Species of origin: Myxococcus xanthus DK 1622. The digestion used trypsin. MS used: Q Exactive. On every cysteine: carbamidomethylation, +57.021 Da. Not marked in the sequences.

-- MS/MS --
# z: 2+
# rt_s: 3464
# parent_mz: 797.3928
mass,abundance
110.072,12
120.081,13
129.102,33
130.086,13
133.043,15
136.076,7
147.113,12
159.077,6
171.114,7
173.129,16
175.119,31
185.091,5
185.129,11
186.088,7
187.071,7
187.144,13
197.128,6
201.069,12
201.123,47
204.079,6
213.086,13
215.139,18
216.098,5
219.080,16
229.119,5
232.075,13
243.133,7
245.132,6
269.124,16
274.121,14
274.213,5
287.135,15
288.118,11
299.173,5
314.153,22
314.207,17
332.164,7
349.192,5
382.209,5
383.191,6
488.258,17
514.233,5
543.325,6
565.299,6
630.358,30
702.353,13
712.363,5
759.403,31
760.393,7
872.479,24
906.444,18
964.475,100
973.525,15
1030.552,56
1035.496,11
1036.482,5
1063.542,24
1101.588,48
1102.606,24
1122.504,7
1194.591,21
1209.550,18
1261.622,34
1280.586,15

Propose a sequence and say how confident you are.
SLLASSEGFVDGAQGR, probability 0.90

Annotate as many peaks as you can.
175.119 (y(1)+) | 488.258 (y(5)+) | 702.353 (y(7)+) | 906.444 (y(9)+) | 1209.550 (y(12)+) | 1280.586 (y(13)+) | 201.123 (b(2)+) | 314.207 (b(3)+) | 173.129 (a(2)+) | 120.081 (Imm-F)
Likely also present: MSICAGTLESPTGIR [z=2] - 219.080 (b(2)+) | 332.164 (b(3)+) | 543.325 (y(5)+) | 630.358 (y(6)+) | 759.403 (y(7)+) | 872.479 (y(8)+) | 973.525 (y(9)+) | 1030.552 (y(10)+) | 1101.588 (y(11)+) | 1261.622 (y(12)+)